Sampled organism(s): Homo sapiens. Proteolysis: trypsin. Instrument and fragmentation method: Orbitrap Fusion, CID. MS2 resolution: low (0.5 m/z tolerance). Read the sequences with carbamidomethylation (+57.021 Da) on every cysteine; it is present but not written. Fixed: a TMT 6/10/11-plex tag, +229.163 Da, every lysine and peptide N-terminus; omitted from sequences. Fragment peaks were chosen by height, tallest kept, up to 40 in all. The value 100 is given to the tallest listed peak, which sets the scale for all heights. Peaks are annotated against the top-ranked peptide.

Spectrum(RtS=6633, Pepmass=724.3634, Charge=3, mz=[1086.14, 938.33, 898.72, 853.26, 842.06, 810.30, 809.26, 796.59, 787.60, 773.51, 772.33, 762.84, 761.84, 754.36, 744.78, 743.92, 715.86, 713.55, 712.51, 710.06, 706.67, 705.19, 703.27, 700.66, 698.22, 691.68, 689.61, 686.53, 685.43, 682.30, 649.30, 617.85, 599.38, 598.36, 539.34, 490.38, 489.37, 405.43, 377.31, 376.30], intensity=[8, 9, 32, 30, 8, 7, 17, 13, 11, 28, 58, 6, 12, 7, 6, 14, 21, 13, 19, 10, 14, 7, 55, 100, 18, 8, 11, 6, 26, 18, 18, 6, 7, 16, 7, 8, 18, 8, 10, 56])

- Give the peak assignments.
  700.66 (y9 2+) | 772.33 (b6) | 376.30 (y1) | 898.72 (b14 2+) | 773.51 (b6 M+1) | 685.43 (b5) | 682.30 (b11 2+) | 489.37 (y2) | 649.30 (y3) | 809.26 (y4) | 598.36 (b4) | 743.92 (y10 2+) | 761.84 (b12 2+) | 787.60 (y11 2+) | 377.31 (y1 M+1) | 938.33 (y5) | 405.43 (y4 2+) | 842.06 (b13 2+) | 490.38 (y2 M+1) | 599.38 (b4 M+1) | 754.36 (b6-H2O) | 810.30 (y4 M+1) | 686.53 (b5 M+1)

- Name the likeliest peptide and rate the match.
    ASPLSSPGCFECCIK (firm)

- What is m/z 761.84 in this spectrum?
  The peak at m/z 761.84 comes from b12 2+, that is, the first 12 residues (ASPLSSPGCFEC), charge 2+.

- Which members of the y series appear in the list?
  y1, y2, y3, y4, y5, y9, y10 and y11.